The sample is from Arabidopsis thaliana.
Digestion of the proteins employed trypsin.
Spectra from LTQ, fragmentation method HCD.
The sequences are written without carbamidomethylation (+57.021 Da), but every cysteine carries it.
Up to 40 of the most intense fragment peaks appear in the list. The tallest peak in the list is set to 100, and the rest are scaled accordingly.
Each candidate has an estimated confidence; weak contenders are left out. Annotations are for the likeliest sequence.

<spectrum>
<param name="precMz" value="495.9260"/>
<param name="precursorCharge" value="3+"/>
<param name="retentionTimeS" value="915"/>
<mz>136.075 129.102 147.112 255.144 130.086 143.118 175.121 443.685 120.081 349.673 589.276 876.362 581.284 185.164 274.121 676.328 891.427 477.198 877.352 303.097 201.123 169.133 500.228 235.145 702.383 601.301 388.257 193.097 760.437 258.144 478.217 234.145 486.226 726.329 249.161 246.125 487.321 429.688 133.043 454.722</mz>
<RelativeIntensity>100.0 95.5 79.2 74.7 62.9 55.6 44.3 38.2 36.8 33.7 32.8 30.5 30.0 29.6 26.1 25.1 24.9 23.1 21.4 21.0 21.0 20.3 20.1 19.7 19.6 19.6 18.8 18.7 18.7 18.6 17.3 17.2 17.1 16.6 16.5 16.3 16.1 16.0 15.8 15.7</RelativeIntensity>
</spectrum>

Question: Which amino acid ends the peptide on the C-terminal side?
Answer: It is lysine (K).

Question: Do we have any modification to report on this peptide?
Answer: The answer is no.

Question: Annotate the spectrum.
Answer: y1+ at 147.112, y4+ at 388.257, y5+ at 487.321, y7+ at 760.437, b5+ at 589.276, b6+ at 726.329, b7++ at 443.685, b8++ at 500.228, y1-H2O+ at 129.102, y1-NH3+ at 130.086, imm C(cam) at 133.043, imm Y at 136.075

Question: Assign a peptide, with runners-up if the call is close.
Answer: DRPYGHCLVAGLK
Chance of being right: 0.99

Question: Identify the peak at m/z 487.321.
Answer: The identity of the m/z 487.321 peak is y5+: the last 5 residues (VAGLK), charge 1+.

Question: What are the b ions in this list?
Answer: b5, b6, b7 and b8.

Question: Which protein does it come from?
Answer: Large ribosomal subunit protein eL27x (RPL27C, P51419), residues 35 to 47; it is shared, with other genes numbering 1.

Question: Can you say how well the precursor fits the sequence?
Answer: The deviation from the calculated m/z of 495.9259 is +0.2 ppm.